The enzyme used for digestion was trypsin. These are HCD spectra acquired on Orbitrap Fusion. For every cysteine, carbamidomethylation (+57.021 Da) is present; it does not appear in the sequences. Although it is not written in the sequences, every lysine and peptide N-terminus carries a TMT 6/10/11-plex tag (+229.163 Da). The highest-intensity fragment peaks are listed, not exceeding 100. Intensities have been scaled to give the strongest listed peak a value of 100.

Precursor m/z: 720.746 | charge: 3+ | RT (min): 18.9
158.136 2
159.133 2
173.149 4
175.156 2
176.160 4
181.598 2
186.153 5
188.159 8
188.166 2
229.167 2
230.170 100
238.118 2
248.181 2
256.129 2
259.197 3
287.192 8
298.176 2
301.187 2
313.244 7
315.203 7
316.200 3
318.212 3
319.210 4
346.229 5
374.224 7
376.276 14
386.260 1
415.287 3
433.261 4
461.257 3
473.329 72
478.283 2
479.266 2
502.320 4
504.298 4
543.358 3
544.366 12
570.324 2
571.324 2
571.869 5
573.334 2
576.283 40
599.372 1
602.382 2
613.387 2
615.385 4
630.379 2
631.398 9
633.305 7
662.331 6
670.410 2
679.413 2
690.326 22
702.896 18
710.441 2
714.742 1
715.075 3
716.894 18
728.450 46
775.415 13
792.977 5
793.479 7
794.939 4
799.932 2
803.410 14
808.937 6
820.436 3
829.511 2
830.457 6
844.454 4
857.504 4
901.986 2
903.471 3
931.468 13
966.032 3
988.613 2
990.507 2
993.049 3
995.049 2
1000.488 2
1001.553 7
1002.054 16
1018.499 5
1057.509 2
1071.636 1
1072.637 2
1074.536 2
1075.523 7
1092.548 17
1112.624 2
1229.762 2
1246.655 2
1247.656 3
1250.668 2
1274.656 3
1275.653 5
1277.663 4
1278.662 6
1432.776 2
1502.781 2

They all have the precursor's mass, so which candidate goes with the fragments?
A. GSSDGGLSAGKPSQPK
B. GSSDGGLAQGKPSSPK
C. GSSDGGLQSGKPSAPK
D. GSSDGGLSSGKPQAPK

The answer is C. Compare the matched b and y ions: 14 for A, 12 for B, 26 for C and 14 for D.

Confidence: 0.99
Matched peaks: 230.17 (whole tag), 238.12 (internal PSA-H2O), 256.13 (internal PSA), 259.20 (a1), 287.19 (b1), 316.20 (y4(2+)), 346.23 (a2), 374.22 (b2), 376.28 (y1), 415.29 (internal GK), 433.26 (a3), 461.26 (b3), 473.33 (y2), 502.32 (internal SGK), 543.36 (y6(2+)), 544.37 (y3), 571.87 (y7(2+)), 576.28 (b4), 599.37 (internal SGKP), 613.39 (y4-H2O), 615.39 (y8(2+)), 630.38 (internal QSGK), 631.40 (y4), 633.31 (b5), 662.33 (a6), 670.41 (y9-H2O(2+)), 679.41 (y9(2+)), 690.33 (b6), 710.44 (y5-H2O), 714.74 (precursor-H2O(3+)), 715.08 (precursor-NH3(3+)), 716.89 (b11(2+)), 728.45 (y5), 775.42 (a7), 792.98 (y12(2+)), 793.48 (y12(2+) isotope), 799.93 (b13-H2O(2+)), 803.41 (b7), 808.94 (b13(2+)), 844.45 (b14(2+)), 903.47 (a8), 931.47 (b8), 990.51 (a9), 1000.49 (b9-H2O), 1018.50 (b9), 1057.51 (b10-H2O), 1075.52 (b10), 1229.76 (y8), 1432.78 (b11)